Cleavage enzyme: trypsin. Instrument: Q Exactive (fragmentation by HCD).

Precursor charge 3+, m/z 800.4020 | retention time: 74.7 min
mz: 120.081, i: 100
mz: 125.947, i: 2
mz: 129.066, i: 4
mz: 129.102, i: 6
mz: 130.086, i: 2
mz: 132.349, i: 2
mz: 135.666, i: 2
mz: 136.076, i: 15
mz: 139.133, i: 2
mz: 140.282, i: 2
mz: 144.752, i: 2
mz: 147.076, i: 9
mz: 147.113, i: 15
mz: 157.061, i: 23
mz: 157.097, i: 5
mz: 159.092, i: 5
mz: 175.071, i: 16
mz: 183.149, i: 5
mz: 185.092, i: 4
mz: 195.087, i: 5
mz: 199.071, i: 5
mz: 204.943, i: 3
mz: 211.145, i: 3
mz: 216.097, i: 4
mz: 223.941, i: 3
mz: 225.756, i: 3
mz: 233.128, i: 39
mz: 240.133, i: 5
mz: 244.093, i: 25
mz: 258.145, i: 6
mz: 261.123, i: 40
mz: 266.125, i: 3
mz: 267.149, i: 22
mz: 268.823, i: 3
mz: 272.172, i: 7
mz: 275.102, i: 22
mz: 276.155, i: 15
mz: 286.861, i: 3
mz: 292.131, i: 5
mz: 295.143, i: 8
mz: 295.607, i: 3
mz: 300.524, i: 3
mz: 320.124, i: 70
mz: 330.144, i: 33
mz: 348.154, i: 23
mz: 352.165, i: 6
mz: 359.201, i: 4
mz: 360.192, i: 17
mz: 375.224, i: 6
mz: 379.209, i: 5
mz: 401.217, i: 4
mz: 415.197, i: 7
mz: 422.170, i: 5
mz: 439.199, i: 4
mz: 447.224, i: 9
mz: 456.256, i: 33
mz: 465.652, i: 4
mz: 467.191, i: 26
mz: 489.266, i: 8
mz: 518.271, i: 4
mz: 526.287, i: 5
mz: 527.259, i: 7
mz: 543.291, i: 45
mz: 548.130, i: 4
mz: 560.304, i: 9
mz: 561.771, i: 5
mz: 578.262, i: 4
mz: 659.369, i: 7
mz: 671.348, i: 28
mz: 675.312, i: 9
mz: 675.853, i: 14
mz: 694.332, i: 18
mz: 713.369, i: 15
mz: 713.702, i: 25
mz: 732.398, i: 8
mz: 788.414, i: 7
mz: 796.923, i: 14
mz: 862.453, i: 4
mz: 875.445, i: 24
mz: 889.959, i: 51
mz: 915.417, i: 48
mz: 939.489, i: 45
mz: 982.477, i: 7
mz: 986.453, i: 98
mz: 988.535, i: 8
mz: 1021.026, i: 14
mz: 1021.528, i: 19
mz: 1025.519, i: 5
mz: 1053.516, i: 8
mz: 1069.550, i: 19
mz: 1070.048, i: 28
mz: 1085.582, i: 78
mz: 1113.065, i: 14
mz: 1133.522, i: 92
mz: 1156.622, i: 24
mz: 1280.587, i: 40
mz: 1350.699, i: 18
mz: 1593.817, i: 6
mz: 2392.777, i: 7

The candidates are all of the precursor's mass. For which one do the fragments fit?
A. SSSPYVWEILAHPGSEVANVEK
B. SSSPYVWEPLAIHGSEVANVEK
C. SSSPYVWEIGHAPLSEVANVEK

C: SSSPYVWEIGHAPLSEVANVEK.

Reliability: 99%
Annotation: 129.102 is y1-H2O, 130.086 is y1-NH3, 136.076 is Imm-Y, 147.076 is a2, 147.113 is y1, 157.061 is b2-H2O, 159.092 is Imm-W, 175.071 is b2, 244.093 is b3-H2O, 258.145 is y2-H2O, 266.125 is int GHA, 276.155 is y2, 330.144 is int SPY-H2O, 348.154 is int SPY, 360.192 is int PYV, 375.224 is y3, 379.209 is int IGHA, 415.197 is int VWE, 447.224 is int SPYV, 489.266 is y4, 526.287 is int PLSEV, 543.291 is y10^2, 560.304 is y5, 578.262 is int YVWE, 659.369 is y6, 675.312 is int PYVWE, 675.853 is y13^2, 713.369 is y19^3, 713.702 is y19^3 13C, 732.398 is y14^2, 788.414 is y7, 796.923 is y15^2, 875.445 is y8, 889.959 is y16^2, 939.489 is y17^2, 988.535 is y9, 1021.026 is y18^2, 1021.528 is y18^2 13C, 1053.516 is b20-H2O^2, 1069.550 is y19^2, 1070.048 is y19^2 13C, 1085.582 is y10, 1113.065 is y20^2, 1156.622 is y11, 1350.699 is y13